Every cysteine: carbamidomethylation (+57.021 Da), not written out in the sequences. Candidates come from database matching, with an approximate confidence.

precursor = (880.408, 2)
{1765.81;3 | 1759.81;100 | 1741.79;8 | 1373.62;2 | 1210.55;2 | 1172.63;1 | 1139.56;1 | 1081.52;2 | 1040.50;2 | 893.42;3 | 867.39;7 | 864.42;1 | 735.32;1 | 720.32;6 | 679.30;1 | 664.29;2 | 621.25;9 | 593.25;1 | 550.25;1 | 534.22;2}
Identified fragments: 1759.81 prec+, 621.25 y5+, 867.39 y7+, 720.32 y6+, 893.42 b7+, 1040.50 b8+, 1081.52 y8+, 1373.62 y10+, 534.22 y4+, 1210.55 y9+, 1139.56 b9+, 679.30 b6+, 550.25 b5+
Match: LSGEYEK(+86.04)FVSEDDR
Match probability: 90%
Other possibilities: none in contention
Mods: hydroxyisobutyrylation on K7; Organism: Mus musculus; Measured neutral mass: 1758.801 Da; Order taken from the database: L1-E4, E11-R14

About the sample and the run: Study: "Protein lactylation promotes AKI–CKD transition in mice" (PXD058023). The material is from Mus musculus. The sample: material: kidney. Cleaved with trypsin. Measurements were performed with timsTOF Pro as the instrument. The peak lists were processed by MaxQuant, which moves fragments of known charge to their 1+ m/z.